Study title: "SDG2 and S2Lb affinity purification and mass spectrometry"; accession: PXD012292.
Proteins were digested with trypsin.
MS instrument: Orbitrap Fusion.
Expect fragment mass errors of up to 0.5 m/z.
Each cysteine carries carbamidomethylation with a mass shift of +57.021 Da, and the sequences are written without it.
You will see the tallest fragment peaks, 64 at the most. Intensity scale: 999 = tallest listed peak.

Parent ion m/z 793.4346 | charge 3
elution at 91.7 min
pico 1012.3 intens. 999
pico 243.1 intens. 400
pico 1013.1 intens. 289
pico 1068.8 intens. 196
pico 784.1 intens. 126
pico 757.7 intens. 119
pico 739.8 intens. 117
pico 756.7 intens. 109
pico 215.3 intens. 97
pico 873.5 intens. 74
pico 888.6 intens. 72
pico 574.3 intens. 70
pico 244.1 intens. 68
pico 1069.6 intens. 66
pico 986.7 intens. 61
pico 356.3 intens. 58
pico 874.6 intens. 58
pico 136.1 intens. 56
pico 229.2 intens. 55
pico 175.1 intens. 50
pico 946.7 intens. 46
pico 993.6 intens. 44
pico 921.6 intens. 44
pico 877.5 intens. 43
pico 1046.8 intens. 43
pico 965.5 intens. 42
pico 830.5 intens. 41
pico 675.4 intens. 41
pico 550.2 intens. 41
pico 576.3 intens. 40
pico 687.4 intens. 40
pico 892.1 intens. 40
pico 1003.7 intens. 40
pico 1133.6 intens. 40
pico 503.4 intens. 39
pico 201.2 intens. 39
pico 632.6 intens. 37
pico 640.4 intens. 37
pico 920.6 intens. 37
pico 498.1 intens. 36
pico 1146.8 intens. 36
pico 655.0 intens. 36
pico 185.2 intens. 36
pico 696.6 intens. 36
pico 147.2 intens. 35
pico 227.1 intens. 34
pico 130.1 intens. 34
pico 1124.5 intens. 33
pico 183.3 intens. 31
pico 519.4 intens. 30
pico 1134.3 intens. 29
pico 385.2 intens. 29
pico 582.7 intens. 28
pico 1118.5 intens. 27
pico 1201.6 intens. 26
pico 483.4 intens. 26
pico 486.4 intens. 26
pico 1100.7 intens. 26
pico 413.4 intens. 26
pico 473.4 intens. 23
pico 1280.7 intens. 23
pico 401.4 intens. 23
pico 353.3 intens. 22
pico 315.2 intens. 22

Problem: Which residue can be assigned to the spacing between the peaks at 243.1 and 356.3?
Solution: Gap: 113.2 | Match: leucine or isoleucine (L/I) | Residue mass: 113.1

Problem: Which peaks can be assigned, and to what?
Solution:
m/z 175.1: y1
m/z 215.3: a2
m/z 243.1: b2
m/z 356.3: b3
m/z 503.4: y4
m/z 687.4: y6
m/z 784.1: y14-H2O++
m/z 986.7: y9
m/z 1012.3: y18++
m/z 1068.8: y19++

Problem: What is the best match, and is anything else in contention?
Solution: IEIPANRPDLLCLEGLAQSLR
Match probability: 99%

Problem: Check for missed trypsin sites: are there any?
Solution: It has none.

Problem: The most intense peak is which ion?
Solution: The annotation at m/z 1012.3 is y18++, which stands for the last 18 residues (PANRPDLLCLEGLAQSLR), charge 2+.